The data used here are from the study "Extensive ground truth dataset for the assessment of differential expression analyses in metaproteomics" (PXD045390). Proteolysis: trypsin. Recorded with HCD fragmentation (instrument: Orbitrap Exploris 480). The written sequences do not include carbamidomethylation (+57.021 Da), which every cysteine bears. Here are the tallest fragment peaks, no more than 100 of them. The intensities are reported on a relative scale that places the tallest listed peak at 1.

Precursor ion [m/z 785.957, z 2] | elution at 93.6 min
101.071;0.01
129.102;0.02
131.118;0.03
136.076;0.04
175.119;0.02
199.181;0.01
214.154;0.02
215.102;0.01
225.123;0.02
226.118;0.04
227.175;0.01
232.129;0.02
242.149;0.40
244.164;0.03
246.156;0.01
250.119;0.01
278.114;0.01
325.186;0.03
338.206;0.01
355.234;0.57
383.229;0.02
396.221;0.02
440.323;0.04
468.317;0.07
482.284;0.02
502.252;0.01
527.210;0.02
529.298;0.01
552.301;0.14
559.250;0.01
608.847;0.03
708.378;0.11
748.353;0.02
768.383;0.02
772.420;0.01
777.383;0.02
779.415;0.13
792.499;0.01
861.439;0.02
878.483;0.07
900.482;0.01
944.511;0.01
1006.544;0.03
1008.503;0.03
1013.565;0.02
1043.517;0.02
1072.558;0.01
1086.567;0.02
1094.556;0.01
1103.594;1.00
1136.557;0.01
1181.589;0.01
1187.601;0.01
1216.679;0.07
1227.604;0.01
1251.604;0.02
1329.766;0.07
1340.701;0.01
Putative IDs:
1) IQLLPQVAPEHVAR (0.99)
Modifications: none
Calculated mass: 1569.8991 Da
Precursor neutral mass: 1569.899 Da
Cleavage: one end was not made by the enzyme
Identified fragments: {"Q immonium": 101.071, "y1": 175.119, "int(LL-CO)": 199.181, "a2": 214.154, "b2-NH3": 225.123, "int(PQ)": 226.118, "int(LL)": 227.175, "b2": 242.149, "y2": 246.156, "int(PQV)": 325.186, "b3-NH3": 338.206, "b3": 355.234, "int(PQVA)": 396.221, "a4": 440.323, "b4": 468.317, "y4": 482.284, "y10++": 552.301, "y11++": 608.847, "y6": 708.378, "y7": 779.415, "b7": 792.499, "y8": 878.483, "y9": 1006.544, "y10-NH3": 1086.567, "y10": 1103.594, "y11": 1216.679, "y12": 1329.766}